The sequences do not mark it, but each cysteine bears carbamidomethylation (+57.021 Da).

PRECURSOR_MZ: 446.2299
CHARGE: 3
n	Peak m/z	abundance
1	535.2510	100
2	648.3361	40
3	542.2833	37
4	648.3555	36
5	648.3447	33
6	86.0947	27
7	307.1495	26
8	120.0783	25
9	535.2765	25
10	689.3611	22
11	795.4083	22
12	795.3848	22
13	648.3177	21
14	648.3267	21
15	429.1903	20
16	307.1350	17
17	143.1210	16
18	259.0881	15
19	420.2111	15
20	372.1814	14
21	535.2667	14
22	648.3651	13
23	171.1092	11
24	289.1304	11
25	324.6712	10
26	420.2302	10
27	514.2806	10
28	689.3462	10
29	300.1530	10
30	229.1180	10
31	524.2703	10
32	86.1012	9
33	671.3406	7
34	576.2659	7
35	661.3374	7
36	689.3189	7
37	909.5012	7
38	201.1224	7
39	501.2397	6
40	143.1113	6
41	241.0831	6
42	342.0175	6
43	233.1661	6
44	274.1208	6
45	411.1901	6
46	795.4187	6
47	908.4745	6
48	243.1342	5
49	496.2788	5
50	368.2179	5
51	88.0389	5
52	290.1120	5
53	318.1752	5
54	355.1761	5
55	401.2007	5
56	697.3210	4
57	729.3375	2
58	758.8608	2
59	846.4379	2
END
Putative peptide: GIEELFLDLCK - very strong
Modifications: only the fixed ones
Formula: C60H97N13O19S
Cleavages seen: 8 of 10
From protein: Ras-related protein Rab-21 (RAB21, Q9UL25)
Position in protein: 168-178
Protein's organism: Homo sapiens
Precursor neutral mass: 1335.668 Da
Fragment annotation: 307.1495 y2, 420.2302 y3, 535.2510 y4, 648.3361 y5, 324.6712 y5++, 795.4083 y6, 908.4745 y7, 171.1092 b2, 300.1530 b3, 429.1903 b4, 542.2833 b5, 689.3462 b6, 289.1304 y2-H2O, 290.1120 y2-NH3, 411.1901 b4-H2O, 524.2703 b5-H2O, 671.3406 b6-H2O, 401.2007 a4, 514.2806 a5, 201.1224 int LD-CO, 229.1180 int LD, 243.1342 int IE, 274.1208 int LC, 86.0947 Imm-L/I, 88.0389 Imm-D, 120.0783 Imm-F

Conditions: Sample from Homo sapiens. Experimental condition: strain: 414C2 induced pluripotent stem cell line; material: cells. The sample was digested using trypsin. The peptides were measured on TripleTOF 5600.